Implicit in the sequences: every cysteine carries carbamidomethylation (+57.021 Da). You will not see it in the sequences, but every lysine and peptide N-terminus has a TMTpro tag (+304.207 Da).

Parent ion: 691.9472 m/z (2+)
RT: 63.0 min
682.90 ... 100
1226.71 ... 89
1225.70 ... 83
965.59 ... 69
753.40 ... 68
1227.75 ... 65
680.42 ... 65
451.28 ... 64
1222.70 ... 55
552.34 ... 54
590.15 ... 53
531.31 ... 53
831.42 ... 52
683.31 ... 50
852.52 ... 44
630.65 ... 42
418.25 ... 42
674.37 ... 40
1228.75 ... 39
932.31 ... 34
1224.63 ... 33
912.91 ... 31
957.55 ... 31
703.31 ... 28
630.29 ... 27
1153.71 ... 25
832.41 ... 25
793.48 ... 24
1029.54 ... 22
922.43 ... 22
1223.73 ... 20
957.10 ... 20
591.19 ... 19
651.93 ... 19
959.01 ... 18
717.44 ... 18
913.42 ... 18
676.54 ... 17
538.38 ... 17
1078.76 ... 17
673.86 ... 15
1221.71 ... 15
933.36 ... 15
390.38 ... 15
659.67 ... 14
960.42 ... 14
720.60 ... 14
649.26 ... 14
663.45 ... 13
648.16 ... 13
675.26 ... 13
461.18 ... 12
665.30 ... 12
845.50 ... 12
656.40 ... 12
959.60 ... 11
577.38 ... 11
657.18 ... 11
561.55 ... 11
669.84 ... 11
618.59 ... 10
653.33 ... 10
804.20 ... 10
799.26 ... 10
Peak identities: 451.28 [y1 +K], 538.38 [y2 +S], 753.40 [y4 +SQ], 852.52 [y5 +V], 965.59 [y6 +L], 418.25 [b1 +L], 531.31 [b2 +L], 630.29 [b3 +V], 717.44 [b4 +S], 845.50 [b5 +Q], 682.90 [prec-H2O^2+]
Call: LLVSQSK (99%)
Elemental formula: C50[13C]14H113N11[15N]4O17 | Calculated monoisotopic mass: 1381.8790 Da | Precursor error: +0.6 ppm | Cleavages seen: 6 of 6 | Neutral mass: 1381.880 Da | Stretches of unproven order: none

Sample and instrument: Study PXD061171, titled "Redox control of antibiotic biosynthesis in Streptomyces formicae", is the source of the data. The sample material stems from Streptomyces formicae. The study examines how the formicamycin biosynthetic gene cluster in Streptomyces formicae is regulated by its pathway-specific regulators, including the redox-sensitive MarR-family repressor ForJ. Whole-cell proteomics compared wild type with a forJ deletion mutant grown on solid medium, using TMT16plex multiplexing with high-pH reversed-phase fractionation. Recorded for this sample: material: whole-cell biomass; medium: SFM agar; time: 5 days growth. Digest: trypsin. Measured on Orbitrap Eclipse (CID). Fragments were measured at unit resolution, so match them within 0.5 m/z.